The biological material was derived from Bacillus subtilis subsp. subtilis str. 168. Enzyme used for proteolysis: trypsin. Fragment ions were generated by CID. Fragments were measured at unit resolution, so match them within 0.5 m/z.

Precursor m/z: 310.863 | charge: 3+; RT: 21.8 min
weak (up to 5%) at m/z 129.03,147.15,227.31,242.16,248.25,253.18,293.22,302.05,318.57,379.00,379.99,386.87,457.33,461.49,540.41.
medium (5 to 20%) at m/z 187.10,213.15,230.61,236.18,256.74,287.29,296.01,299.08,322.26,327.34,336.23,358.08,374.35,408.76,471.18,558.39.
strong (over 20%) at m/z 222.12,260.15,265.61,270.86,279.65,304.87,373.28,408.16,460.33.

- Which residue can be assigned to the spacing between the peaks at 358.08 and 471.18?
  Taking the difference yields 113.10, in agreement with leucine or isoleucine (L/I), residue mass 113.08.

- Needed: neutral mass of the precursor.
  Multiplying (m/z − 1.00728) by 3 gives a neutral mass of 929.567 Da.

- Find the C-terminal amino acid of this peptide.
  The residue is lysine (K).

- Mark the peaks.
  y1 at 147.15 | y2 at 260.15 | y3 at 373.28 | y3^2 at 187.10 | y4 at 460.33 | y4^2 at 230.61 | y5^2 at 287.29 | b3 at 358.08 | b4 at 471.18 | b4^2 at 236.18 | b5 at 558.39 | b5^2 at 279.65 | b6^2 at 336.23 | y2-H2O at 242.16 | b5-H2O^2 at 270.86 | b6-H2O^2 at 327.34 | precursor-H2O^3 at 304.87 | y3 M+1 at 374.35 | y4 M+1 at 461.49

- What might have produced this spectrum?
  SRNLSIIK - near certain

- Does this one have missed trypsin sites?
  The number of missed sites is 1: after R2.

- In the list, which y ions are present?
  y1, y2, y3, y4 and y5.

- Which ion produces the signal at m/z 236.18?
  Peak at m/z 236.18, assigned b4^2: the first 4 residues (SRNL), charge 2+.

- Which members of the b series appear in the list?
  b3, b4, b5 and b6.